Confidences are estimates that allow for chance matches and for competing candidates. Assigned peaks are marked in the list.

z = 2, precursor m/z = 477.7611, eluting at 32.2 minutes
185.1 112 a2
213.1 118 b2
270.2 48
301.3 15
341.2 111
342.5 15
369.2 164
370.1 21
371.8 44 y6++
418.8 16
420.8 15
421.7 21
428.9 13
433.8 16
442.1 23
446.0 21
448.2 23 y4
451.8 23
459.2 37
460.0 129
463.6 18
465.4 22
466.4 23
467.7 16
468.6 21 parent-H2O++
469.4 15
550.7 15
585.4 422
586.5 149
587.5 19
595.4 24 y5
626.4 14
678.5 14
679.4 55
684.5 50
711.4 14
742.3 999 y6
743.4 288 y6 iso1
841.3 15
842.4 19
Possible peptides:
- IVFM[Oxidation]FGPK, 99%
Modified residues: oxidation on M4
Calculated mass: 953.5045 Da
Explained intensity: 51%
Protein's organism: Trypanosoma brucei
Neutral mass: 953.508 Da

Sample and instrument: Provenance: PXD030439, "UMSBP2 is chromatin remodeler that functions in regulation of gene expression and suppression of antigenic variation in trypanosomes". The sample comes from Trypanosoma brucei. Experimental condition: material: cell lysate; treatment: affinity pull-down with TbUMSBP2 bait; extract: high-salt eluate, SDS-PAGE gel band, tryptic digest. Enzyme used for proteolysis: trypsin. MS/MS on LTQ Orbitrap, fragmentation by CID. Fragments were measured at unit resolution, so match them within 0.5 m/z.